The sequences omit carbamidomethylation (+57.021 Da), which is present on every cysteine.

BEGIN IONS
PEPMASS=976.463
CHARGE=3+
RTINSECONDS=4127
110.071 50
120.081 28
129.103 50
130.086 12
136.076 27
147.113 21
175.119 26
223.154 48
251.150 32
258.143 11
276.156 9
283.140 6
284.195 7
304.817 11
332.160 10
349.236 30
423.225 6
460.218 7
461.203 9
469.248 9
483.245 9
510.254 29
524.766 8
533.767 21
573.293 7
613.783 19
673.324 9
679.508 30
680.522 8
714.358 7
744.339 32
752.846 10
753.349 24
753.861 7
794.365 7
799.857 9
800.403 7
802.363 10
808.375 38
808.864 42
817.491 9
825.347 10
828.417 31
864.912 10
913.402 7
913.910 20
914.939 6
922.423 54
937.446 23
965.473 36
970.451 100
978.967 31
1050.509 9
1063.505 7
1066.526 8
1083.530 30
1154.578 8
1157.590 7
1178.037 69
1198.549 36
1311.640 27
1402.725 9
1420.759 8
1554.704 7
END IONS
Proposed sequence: STDRLPSAHTCFNQLDLPAYESFEK at M+1
Posterior probability: 0.90
Calculated mass: 2925.3603 Da
From protein: E3 ubiquitin-protein ligase HUWE1 (HUWE1, Q7Z6Z7)
Observed mass: 2926.367 Da (M+1 peak)
Stretches of unproven order: S1-R4, P6-A8, F12-N13, P18-A19, Y20-E21
Explained peaks: y8 970.451, b16(2+) 922.423, y1-18 129.103, immonium H 110.071, b14(2+) 808.375, b9 965.473, y10 1198.549, b13(2+) 744.339, b17(2+) 978.967, b8 828.417, y9 1083.530, y4 510.254, immonium F 120.081, y11 1311.640, immonium Y 136.076, y1 147.113, b10(2+) 533.767, b16-17(2+) 913.910, b11(2+) 613.783, y1-17 130.086, y2-18 258.143, b15(2+) 864.912, int PAY 332.160, y6 802.363, b9(2+) 483.245, y2 276.156, b14-17(2+) 799.857, int PAYE 461.203, b10-18(2+) 524.766, b10 1066.526, b5 573.293, b4 460.218, b16-18(2+) 913.402, y3 423.225

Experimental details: The sample is from Homo sapiens. The sample: material: liver tissue; method: LC-MS/MS, Q Exactive HF. Digestion enzyme: trypsin. The peptide ions were fragmented by HCD.